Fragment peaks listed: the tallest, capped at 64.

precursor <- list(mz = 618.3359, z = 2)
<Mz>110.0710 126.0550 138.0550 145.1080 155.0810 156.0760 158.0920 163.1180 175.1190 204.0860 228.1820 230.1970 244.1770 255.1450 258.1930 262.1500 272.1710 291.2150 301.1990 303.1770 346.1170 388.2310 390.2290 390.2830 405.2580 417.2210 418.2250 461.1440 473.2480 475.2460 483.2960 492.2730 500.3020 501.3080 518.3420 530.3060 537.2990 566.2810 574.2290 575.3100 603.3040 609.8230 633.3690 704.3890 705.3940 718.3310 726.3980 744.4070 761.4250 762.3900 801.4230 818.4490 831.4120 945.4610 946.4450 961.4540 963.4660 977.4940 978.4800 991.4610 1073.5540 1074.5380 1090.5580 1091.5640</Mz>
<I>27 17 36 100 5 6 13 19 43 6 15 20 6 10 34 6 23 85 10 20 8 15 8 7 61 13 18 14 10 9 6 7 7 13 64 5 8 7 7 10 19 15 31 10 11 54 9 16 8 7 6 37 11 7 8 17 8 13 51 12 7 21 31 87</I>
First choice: (itraq4)-LC(cam)GQDLNK(itraq4) (high)
Modifications: an iTRAQ 4-plex tag on the N-terminus, carbamidomethylation on C2 and an iTRAQ 4-plex tag on K8 | Chemical formula: C46[13C]6H90N14[15N]2O16S | Monoisotopic mass: 1234.6583 Da | Precursor error: -0.9 ppm | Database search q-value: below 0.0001 | Neutral mass: 1234.657 Da | Order not fixed by the main ion series: none
Assignments: 291.2150 (y1), 405.2580 (y2), 518.3420 (y3), 633.3690 (y4), 761.4250 (y5), 818.4490 (y6), 978.4800 (y7), 258.1930 (b1), 418.2250 (b2), 475.2460 (b3), 603.3040 (b4), 718.3310 (b5), 831.4120 (b6), 945.4610 (b7), 388.2310 (y2-NH3), 744.4070 (y5-NH3), 801.4230 (y6-NH3), 961.4540 (y7-NH3), 230.1970 (a1), 390.2290 (a2), 575.3100 (a4), 609.8230 (precursor-NH3^2), 346.1170 (int(C(cam)GQ)), 461.1440 (int(C(cam)GQD)), 145.1080 (cleaved tag)

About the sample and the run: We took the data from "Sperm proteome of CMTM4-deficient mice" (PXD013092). The sample was sourced from Mus musculus. Pooled sperm proteins reduced with DTT, alkylated with iodoacetamide, trypsin digested overnight, iTRAQ labelled; analysed on a Q Exactive. The sample: material: sperm; itraq mix: Cmtm4 knockout and wild type. Peptides were produced with trypsin as the protease. The mass spectrometer was Q Exactive.